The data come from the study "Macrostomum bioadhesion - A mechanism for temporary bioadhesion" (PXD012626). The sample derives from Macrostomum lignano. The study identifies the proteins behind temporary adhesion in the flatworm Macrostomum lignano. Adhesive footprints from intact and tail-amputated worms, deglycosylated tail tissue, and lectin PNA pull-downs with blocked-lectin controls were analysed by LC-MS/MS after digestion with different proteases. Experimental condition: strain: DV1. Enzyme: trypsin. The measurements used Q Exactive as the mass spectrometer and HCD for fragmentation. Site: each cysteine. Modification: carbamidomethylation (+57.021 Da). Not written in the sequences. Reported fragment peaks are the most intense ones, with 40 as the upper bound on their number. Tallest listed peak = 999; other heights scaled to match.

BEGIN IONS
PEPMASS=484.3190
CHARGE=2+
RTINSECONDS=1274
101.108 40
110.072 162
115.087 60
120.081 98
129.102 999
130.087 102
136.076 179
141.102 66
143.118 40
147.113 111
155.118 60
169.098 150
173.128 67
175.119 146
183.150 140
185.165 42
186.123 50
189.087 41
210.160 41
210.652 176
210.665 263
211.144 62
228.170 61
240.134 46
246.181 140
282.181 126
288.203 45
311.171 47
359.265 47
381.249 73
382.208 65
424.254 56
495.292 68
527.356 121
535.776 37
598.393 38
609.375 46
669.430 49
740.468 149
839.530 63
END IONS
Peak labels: 129.10 (y1-18); 740.47 (y8); 246.18 (y2); 282.18 (b3-17); 527.36 (y5); 147.11 (y1); 130.09 (y1-17); 381.25 (internal PAIV); 839.53 (y9); 211.14 (b2-17); 228.17 (b2); 424.25 (b5-17); 669.43 (y7); 359.27 (y3); 311.17 (internal AAAP); 609.38 (b7); 240.13 (internal AAP); 210.16 (b2-18); 101.11 (a1); 598.39 (y6)
Peptide: KVAAAPAIVK 99%
Modifications: none; Elemental formula: C45H82N12O11; Theoretical neutral mass: 966.6226 Da; Intensity explained: 55%; Cleavages seen: 8 of 9; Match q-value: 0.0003; Order not shown by the fragments: P6-A7